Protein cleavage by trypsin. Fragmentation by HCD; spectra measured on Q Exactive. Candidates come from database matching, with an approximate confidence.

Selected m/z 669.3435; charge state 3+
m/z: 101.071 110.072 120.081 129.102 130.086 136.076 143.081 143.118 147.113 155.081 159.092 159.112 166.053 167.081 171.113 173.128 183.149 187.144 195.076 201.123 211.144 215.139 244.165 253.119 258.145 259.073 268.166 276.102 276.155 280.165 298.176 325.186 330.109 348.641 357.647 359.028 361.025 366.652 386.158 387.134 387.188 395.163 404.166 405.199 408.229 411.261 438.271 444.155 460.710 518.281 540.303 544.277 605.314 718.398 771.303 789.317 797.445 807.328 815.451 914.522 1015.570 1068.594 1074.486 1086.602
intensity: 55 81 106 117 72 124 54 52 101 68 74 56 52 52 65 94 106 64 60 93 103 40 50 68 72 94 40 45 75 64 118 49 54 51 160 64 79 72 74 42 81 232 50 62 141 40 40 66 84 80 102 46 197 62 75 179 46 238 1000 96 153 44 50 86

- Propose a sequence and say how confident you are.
  QM[+15.9949]AGGSTTGLATVPLSLEEK
Chance of being right: 0.99

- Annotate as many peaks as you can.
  {"147.113": "y1+", "276.155": "y2+", "405.199": "y3+", "518.281": "y4+", "605.314": "y5+", "718.398": "y6+", "815.451": "y7+", "408.229": "y7++", "914.522": "y8+", "1015.570": "y9+", "1086.602": "y10+", "276.102": "b2+", "807.328": "b9+", "129.102": "y1-H2O+", "130.086": "y1-NH3+", "258.145": "y2-H2O+", "387.188": "y3-H2O+", "797.445": "y7-H2O+", "1068.594": "y10-H2O+", "259.073": "b2-NH3+", "330.109": "b3-NH3+", "387.134": "b4-NH3+", "444.155": "b5-NH3+", "789.317": "b9-H2O+", "1074.486": "b12-H2O+", "101.071": "a1+", "143.118": "int(GL-CO)", "171.113": "int(GL)", "173.128": "int(TV-CO)", "183.149": "int(PL-CO)", "201.123": "int(TV)", "211.144": "int(PL)", "280.165": "int(TVP-H2O)", "298.176": "int(TVP)", "411.261": "int(TVPL)", "540.303": "int(PLSLE)"}

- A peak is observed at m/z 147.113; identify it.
  m/z 147.113 represents y1+, namely the last residue (K), charge 1+.

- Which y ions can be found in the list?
  y1, y2, y3, y4, y5, y6, y7, y8, y9 and y10.

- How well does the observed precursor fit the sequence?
  We calculate m/z 669.3419, so the error is +2.4 ppm.

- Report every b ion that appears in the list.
  b2 and b9.